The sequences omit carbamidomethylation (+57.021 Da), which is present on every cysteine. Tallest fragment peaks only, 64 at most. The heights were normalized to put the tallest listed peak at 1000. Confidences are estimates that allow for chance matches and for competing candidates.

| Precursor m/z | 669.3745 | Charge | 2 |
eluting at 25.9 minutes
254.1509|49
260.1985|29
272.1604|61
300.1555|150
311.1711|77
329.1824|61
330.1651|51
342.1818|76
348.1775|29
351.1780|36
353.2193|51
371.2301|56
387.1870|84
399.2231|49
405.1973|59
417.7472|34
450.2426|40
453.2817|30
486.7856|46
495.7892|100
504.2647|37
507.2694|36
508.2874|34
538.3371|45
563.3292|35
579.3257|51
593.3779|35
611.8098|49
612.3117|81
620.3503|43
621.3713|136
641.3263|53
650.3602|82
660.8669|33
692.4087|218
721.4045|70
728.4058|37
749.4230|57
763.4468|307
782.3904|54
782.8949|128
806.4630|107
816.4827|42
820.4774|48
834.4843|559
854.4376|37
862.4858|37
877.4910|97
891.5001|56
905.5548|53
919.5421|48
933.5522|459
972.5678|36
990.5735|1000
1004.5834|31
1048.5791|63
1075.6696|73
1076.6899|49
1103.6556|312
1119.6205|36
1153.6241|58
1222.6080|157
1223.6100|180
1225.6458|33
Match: IASVIHAAAVGLES 99%
Formula: C59H100N16O19 | Monoisotopic mass: 1336.7351 Da | Precursor error: -0.5 ppm | Cleavages seen: 11 of 13 | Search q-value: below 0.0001 | From protein: Alkyl hydroperoxide reductase AhpD (ahpD, Q1DC08) | Residues: 161-174 | Protein's organism: Myxococcus xanthus | Residues whose order the peaks leave open: I1-A2, E13-S14
Ions assigned:
254.1509: b3-H2O
272.1604: b3
300.1555: internal-GLE
330.1651: y3-H2O
348.1775: y3
351.1780: internal-HAAA
353.2193: b4-H2O
371.2301: b4
387.1870: y4-H2O
399.2231: internal-VGLE
405.1973: y4
417.7472: b9^2
486.7856: b11-H2O^2
495.7892: b11^2
504.2647: y5
593.3779: a6
621.3713: b6
660.8669: prec-NH3^2
692.4087: b7
763.4468: b8
816.4827: b9-H2O
834.4843: b9
854.4376: y9
905.5548: a10
933.5522: b10
972.5678: b11-H2O
990.5735: b11
1048.5791: y11-H2O
1075.6696: a12
1103.6556: b12
1153.6241: y12

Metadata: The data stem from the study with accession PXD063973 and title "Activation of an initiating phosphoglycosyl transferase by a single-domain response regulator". Sample: Myxococcus xanthus DK 1622. Digestion: trypsin. Peptides were fragmented with HCD and the spectra were recorded on Orbitrap Exploris 480.